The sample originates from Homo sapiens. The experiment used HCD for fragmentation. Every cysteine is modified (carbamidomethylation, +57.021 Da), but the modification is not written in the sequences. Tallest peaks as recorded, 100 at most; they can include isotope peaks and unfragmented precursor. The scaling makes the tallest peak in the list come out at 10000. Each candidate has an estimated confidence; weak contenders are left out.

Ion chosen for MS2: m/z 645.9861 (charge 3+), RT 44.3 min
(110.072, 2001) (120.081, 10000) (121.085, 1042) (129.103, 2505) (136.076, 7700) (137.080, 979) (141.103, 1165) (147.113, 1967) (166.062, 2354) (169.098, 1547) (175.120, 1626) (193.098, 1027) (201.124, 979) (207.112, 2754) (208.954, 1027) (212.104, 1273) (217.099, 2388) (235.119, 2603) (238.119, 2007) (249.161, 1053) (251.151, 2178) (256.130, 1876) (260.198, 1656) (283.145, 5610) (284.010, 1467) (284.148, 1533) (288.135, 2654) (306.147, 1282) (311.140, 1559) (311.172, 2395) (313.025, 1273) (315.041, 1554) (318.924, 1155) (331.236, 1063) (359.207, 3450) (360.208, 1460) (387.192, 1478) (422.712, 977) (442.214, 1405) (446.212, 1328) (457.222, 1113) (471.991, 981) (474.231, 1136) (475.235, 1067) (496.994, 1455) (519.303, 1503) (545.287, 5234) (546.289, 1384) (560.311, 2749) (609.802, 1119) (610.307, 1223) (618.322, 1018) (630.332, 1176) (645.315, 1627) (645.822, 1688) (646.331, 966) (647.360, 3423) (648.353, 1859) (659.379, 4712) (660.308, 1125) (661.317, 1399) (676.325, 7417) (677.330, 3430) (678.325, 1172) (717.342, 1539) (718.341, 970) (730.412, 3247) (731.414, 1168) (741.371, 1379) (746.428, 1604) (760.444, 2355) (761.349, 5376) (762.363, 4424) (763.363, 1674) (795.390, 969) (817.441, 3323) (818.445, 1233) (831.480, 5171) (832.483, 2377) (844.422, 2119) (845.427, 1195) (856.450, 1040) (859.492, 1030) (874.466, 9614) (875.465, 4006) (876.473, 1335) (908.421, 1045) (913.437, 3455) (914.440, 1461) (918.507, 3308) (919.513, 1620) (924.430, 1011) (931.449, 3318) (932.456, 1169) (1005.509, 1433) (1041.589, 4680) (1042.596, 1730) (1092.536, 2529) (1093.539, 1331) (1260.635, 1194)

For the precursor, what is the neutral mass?
Take the m/z, subtract 1.00728, multiply what remains by 3, and you get 1934.936 Da.

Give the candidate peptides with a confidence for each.
PHPNVMPASMGSAVNDALK [confident]

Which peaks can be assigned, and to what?
110.07 [immonium H] | 129.10 [y1-H2O] | 147.11 [y1] | 235.12 [b2] | 238.12 [int. PAS-H2O] | 256.13 [int. PAS] | 260.20 [y2] | 311.17 [int. PNV] | 331.24 [y3] | 387.19 [b7^2+] | 422.71 [b8^2+] | 442.21 [int. PNVM] | 446.21 [b4] | 457.22 [b9-H2O^2+] | 545.29 [b5] | 546.29 [b5 isotope] | 560.31 [y5] | 610.31 [int. PNVMPA] | 659.38 [y6] | 676.33 [b6] | 677.33 [b6 isotope] | 730.41 [y7] | 731.41 [y7 isotope] | 817.44 [y8] | 818.45 [y8 isotope] | 844.42 [b8] | 845.43 [b8 isotope] | 856.45 [y9-H2O] | 874.47 [y9] | 875.47 [y9 isotope] | 876.47 [y9 2nd isotope] | 913.44 [b9-H2O] | 914.44 [b9-H2O isotope] | 931.45 [b9] | 932.46 [b9 isotope] | 1005.51 [y10] | 1092.54 [y11] | 1093.54 [y11 isotope] | 1260.64 [y13]

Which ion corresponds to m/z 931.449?
The ion b9 gives the peak at m/z 931.449; it corresponds to the first 9 residues (PHPNVMPAS), charge 1+.

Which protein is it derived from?
Homeobox protein Meis2 (MEIS2, O14770), residues 56 to 74.

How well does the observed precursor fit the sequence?
The calculated m/z comes out at 645.9854, for an error of +1.1 ppm.